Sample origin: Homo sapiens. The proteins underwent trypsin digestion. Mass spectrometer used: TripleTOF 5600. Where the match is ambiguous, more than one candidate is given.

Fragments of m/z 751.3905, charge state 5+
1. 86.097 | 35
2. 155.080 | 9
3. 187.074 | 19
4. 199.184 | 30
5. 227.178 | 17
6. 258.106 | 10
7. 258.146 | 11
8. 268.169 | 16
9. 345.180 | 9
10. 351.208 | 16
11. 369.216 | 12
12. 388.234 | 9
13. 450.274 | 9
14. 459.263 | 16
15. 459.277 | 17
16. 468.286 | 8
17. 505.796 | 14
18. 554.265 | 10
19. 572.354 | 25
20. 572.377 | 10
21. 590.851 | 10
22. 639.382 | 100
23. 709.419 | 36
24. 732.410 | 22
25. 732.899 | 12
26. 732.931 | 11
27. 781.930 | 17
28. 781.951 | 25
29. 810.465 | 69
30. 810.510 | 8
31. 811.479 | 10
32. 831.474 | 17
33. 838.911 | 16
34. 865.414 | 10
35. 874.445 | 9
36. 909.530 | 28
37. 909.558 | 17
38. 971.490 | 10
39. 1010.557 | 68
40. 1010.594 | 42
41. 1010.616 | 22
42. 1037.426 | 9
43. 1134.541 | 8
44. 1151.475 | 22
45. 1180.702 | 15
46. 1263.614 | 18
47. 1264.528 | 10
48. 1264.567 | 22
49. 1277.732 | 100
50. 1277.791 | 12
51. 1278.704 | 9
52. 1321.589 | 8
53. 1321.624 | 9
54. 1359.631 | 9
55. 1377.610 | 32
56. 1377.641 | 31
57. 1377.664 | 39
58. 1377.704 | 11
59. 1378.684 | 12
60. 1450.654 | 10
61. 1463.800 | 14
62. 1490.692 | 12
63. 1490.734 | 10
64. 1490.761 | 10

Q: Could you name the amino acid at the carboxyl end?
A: Arginine (R).

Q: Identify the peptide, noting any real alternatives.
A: ILTVEDHYYEGGIGEAVSSAVVGEPGITVTHLAVNR (prob. 0.99)

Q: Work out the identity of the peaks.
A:
mz,ion
86.10,immonium L/I
187.07,EG internal
199.18,a2
227.18,b2
258.15,AVS internal
268.17,PGI internal
345.18,AVSS internal
369.22,PGIT internal
388.23,y3
459.26,y4
468.29,PGITV internal
505.80,y9^2
572.35,y5
590.85,y11^2
639.38,y12^2
709.42,y6
732.41,y14^2
781.93,y15^2
810.47,y7
831.47,y16^2
838.91,b15^2
865.41,b16-H2O^2
909.53,y8
971.49,b8
1010.56,y9
1134.54,b9
1180.70,y11
1263.61,b10
1277.73,y12
1359.63,b12-H2O
1377.64,b12
1463.80,y14
1490.73,b13